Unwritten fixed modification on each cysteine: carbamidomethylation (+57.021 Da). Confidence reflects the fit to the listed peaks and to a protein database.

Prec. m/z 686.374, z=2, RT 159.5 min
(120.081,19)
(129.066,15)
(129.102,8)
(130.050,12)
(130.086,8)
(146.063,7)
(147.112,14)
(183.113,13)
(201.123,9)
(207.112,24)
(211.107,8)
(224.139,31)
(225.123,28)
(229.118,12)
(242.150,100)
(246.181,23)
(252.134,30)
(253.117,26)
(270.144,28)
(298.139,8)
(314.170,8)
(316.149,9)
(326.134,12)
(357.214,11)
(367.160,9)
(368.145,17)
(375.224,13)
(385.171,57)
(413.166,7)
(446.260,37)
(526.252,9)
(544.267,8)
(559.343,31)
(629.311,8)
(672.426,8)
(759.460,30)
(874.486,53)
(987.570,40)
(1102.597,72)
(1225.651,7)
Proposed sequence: unidentified
Neutral mass: 1370.733 Da

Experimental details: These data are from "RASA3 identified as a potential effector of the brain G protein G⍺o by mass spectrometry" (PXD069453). Sampled organism(s): Mus musculus. Conditions of this sample: material: whole brain lysate immunoprecipitate; treatment: anti-Gαo IP, GDP; dose: 100 µM nucleotide; extract: gel plug in-gel tryptic digest. Digested with trypsin. For these measurements the instrument was Q Exactive Plus.